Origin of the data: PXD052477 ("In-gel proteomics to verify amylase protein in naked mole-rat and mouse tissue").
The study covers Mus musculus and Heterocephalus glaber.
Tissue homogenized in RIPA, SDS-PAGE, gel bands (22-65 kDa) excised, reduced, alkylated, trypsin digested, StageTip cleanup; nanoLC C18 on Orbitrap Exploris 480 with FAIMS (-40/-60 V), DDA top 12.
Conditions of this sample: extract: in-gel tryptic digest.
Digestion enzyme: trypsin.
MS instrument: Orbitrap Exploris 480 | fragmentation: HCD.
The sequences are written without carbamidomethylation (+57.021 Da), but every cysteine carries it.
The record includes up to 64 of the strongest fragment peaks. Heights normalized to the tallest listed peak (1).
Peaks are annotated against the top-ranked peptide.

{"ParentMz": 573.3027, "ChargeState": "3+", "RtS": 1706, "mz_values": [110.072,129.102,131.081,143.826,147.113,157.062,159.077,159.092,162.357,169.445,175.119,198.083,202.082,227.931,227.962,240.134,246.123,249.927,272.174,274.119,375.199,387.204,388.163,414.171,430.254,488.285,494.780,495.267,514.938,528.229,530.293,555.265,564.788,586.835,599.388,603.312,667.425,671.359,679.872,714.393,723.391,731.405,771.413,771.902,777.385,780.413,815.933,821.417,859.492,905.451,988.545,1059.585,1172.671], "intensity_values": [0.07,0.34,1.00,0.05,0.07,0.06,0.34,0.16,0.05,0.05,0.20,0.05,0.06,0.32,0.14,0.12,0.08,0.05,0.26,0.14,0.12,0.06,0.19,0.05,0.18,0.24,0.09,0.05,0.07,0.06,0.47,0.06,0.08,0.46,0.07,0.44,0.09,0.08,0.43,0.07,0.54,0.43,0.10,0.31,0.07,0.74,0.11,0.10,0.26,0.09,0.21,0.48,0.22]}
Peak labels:
- 175.119: y1+ +R
- 375.199: y3+ +AE
- 488.285: y4+ +I
- 603.312: y5+ +D
- 731.405: y6+ +K
- 859.492: y7+ +K
- 430.254: y7++
- 988.545: y8+ +E
- 494.780: y8++
- 1059.585: y9+ +A
- 530.293: y9++
- 1172.671: y10+ +L
- 586.835: y10++
- 679.872: y11++ +W
- 723.391: y12++ +S
- 780.413: y13++ +N
- 815.933: y14++ +A
- 159.077: b2+ +SA
- 671.359: y11-NH3++
- 714.393: y12-H2O++
- 771.413: y13-H2O++
- 771.902: y13-NH3++
- 131.081: a2+
- 202.082: internal NS
- 246.123: internal SW-CO
- 274.119: internal SW
- 387.204: internal SWL
- 388.163: internal NSW
- 159.092: imm W
Putative peptide: SANSWLAEKKDIAER, near certain
Modified residues: none | Chemical formula: C74H120N22O25 | Theoretical neutral mass: 1716.8795 Da | Precursor error: +3.9 ppm | Share of listed intensity explained: 77% | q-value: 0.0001 | Precursor neutral mass: 1716.886 Da | Residues whose order the peaks leave open: A13-E14